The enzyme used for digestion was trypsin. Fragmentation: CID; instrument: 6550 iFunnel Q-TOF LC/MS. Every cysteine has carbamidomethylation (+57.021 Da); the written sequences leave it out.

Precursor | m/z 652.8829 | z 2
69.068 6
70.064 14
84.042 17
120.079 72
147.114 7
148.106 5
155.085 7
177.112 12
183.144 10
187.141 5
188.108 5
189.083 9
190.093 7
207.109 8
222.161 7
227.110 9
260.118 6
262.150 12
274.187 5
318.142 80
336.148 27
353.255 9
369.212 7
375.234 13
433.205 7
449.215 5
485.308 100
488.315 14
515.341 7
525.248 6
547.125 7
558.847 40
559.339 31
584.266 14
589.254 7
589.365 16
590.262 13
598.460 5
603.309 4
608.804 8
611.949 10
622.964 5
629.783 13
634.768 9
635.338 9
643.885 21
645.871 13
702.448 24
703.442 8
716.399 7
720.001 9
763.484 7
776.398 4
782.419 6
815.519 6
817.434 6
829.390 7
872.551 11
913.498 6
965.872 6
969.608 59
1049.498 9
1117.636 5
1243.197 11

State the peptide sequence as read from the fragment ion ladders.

In neutral form, the 2+ precursor at m/z 652.8829 has a mass of 1303.751 Da.

y series, C-terminal end first, starting from the mass of water plus a proton (19.018):
y2 262.150: +243.132 = a gap, perhaps D + K, or R + S
y3 375.234: +113.084 = L/I
y4 488.315: +113.081 = L/I
y5 589.365: +101.050 = T
y6 702.448: +113.083 = L/I
y7 815.519: +113.071 = L/I
y8 872.551: +57.032 = G
y9 969.608: +97.057 = P
The last y ion falls 335.15 short of MH+, which corresponds to a gap, not read here

b series, N-terminal end first, starting from the mass of a proton (1.007):
b2 189.083: +188.076 = a gap, perhaps G + M, or S + T
b4 433.205: +244.122 = a gap, perhaps F + P, or L/I + M
b6 603.309: +170.104 = a gap, perhaps A + V, or G + L/I
b7 716.399: +113.090 = L/I
b8 817.434: +101.035 = T

Between the cleavages of b 189.083 and y 969.608, by the precursor mass: 147.07 = F

Reading, N- to C-terminus: {188.076}FPGLLTLL{243.132} (unresolved stretches are given as masses). Leu and Ile weigh the same, so both are written L.

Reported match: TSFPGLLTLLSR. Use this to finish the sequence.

TS weighs 188.080, for the gap of 188.076.
SR weighs 243.133, for the gap of 243.132.
Whole peptide: calculated 1303.750 Da, measured 1303.751.

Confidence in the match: near certain
Marked peaks: Imm-P at 70.064, Imm-F at 120.079, b2 at 189.083, y2 at 262.150, b3-H2O at 318.142, y3 at 375.234, b4 at 433.205, y9++ at 485.308, y4 at 488.315, y10++ at 558.847, y5 at 589.365, b6 at 603.309, precursor-H2O++ at 643.885, y6 at 702.448, b7 at 716.399, y7 at 815.519, b8 at 817.434, y8 at 872.551, y9 at 969.608